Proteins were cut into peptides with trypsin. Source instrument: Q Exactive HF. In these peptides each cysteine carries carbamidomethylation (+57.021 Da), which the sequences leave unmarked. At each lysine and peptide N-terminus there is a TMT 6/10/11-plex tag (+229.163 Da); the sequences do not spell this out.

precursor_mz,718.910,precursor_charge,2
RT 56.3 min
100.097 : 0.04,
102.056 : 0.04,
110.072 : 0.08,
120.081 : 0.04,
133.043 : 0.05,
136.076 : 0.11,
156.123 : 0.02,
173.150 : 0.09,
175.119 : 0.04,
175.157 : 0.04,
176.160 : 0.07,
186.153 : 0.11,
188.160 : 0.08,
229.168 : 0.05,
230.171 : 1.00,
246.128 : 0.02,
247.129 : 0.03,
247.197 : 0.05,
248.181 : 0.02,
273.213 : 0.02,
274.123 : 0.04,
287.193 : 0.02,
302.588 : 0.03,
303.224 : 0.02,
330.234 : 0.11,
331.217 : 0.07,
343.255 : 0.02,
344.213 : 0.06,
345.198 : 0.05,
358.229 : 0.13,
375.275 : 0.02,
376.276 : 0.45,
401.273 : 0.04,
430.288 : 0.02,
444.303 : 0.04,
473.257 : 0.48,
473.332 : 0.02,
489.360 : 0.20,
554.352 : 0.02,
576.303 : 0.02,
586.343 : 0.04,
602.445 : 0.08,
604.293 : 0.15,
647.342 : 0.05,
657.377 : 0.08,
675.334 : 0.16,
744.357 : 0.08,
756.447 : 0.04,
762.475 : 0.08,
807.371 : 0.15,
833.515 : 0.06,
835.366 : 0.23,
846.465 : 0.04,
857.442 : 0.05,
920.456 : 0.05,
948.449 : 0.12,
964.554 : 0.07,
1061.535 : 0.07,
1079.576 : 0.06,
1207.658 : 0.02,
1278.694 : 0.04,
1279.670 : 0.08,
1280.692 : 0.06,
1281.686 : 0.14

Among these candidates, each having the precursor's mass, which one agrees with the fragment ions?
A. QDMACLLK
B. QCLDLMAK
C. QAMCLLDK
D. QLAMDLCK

Answer: A
The b and y ion matches total 14 for A, 4 for B, 4 for C and 4 for D.

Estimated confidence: 0.99
Annotation:
mz,ion
230.17,tag ion
473.26,b2
376.28,y1
835.37,b5
489.36,y2
675.33,b4
807.37,a5
604.29,b3
358.23,b1
948.45,b6
330.23,a1
602.45,y3
762.48,y4
964.55,y6
1061.54,b7
833.52,y5
1079.58,y7
920.46,a6
133.04,imm C(cam)
647.34,a4
274.12,int CL
576.30,a3
246.13,int CL-CO